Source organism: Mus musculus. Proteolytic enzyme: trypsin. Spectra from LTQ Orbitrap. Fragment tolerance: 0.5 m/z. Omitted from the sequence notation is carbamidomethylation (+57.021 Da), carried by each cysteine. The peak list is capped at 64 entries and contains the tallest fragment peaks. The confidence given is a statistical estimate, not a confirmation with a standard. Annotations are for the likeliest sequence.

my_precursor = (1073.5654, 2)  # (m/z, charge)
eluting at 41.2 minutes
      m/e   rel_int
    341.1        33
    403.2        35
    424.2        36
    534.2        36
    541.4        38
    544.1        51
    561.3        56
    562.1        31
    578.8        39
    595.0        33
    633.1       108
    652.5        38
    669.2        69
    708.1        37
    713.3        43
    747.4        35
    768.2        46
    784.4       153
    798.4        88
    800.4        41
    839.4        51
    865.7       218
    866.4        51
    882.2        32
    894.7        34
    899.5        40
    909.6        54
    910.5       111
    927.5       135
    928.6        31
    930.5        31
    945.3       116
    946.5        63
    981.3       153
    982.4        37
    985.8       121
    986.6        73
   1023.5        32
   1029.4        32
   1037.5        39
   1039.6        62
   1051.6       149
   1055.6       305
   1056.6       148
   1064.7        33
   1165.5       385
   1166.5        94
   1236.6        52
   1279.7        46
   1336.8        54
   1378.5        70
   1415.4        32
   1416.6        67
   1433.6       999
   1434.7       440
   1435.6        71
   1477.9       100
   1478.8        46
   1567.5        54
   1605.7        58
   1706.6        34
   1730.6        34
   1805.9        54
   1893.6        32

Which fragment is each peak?
- y(15)+, 1433.6
- y(15)+ isotope, 1434.7
- y(12)+ or b(11)+, 1165.5
- y(17)++, 865.7
- y(16)++, 784.4
- b(9)+ or y(10)+, 981.3
- y(11)-NH3+, 1051.6
- y(9)+, 910.5
- b(15)+, 1477.9
- b(14)+, 1378.5
- y(6)+, 669.2
- y(15)-NH3+, 1416.6
- b(16)+, 1605.7
- b(5)-H2O+, 561.3
- b(18)+, 1805.9
- b(12)+, 1236.6
- y(7)+, 768.2
- b(15)+ isotope, 1478.8
- b(6)+, 713.3
- y(5)+, 541.4
- b(17)+, 1706.6
- y(3)+, 341.1
- y(18)++, 930.5

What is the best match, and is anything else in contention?
TGQEYK[Label:13C(6)]PGNPSAAAVQTVSTK[Label:13C(6)] (almost certain, 99%)

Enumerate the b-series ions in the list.
b6, b12, b14, b15, b16, b17 and b18.